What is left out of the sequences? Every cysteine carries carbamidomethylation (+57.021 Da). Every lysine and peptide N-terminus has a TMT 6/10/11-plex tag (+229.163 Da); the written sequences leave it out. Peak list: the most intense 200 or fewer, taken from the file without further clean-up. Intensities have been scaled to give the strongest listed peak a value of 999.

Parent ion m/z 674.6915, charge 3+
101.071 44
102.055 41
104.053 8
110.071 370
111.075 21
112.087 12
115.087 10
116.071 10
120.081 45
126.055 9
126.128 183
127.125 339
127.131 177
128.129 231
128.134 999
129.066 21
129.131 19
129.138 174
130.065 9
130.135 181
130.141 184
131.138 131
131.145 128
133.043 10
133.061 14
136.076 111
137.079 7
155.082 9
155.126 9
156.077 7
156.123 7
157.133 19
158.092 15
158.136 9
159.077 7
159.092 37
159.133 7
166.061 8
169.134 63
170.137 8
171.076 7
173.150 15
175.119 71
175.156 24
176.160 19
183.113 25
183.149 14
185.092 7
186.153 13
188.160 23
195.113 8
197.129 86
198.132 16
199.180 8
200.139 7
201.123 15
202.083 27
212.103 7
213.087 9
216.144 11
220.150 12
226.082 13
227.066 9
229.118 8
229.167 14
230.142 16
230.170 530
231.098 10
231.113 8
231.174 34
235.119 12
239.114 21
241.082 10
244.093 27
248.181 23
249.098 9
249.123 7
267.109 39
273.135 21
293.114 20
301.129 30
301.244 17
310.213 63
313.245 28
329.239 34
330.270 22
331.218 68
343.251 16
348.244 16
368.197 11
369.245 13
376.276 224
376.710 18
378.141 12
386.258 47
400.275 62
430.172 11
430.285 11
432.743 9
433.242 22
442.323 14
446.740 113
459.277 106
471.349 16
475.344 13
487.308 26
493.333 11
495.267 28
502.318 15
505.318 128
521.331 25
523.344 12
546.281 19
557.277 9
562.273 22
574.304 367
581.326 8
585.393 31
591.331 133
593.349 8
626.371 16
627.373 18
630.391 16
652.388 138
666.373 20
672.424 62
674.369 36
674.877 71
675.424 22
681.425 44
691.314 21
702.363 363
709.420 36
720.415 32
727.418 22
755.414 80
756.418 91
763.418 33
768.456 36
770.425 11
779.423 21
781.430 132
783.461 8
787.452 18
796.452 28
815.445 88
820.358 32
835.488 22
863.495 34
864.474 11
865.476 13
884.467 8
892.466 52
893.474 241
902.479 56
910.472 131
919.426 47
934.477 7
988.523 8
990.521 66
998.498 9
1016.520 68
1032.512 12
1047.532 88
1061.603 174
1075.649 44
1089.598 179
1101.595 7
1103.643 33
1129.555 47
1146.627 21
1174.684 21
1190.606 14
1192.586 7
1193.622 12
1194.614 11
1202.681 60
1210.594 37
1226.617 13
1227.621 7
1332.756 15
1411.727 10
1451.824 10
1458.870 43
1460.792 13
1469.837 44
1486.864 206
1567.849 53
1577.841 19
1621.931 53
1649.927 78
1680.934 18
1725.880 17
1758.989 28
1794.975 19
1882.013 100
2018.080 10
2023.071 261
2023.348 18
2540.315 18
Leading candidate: RPPESPPIVEEWNSR (prob. 90%)
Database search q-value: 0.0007
Observed mass: 2021.053 Da
Labelled peaks: 102.055: imm(E), 112.087: imm(R-NH3), 126.128: tag reporter, 127.125: tag reporter, 127.131: tag reporter, 128.129: tag reporter, 128.134: tag reporter, 129.131: tag reporter, 129.138: tag reporter, 130.135: tag reporter, 130.141: tag reporter, 131.138: tag reporter, 131.145: tag reporter, 158.092: y1-NH3+, 159.092: imm(W), 175.119: y1+, 230.170: intact tag, 231.174: intact tag M+1, 562.273: y4+, 593.349: b9-NH3++, 666.373: b10++, 681.425: a4+, 691.314: y5+, 709.420: b4+, 768.456: a5+, 779.423: b5-NH3+, 796.452: b5+, 820.358: y6+, 919.426: y7+, 1032.512: y8+, 1075.649: a8+, 1103.643: b8+, 1129.555: y9+, 1226.617: y10+, 1227.621: y10+ M+1, 1460.792: b11+

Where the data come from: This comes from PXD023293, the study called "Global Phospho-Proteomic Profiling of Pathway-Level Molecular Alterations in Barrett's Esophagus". The sample is from Homo sapiens. Recorded for this sample: material: esophageal biopsy; multiplexed: Barrett's esophagus, paired adjacent normal and non-Barrett's control biopsies. Protease used: trypsin. The experiment used Q Exactive HF-X as its mass spectrometer. Fragment m/z values are singly charged equivalents where a charge could be assigned, and as recorded otherwise.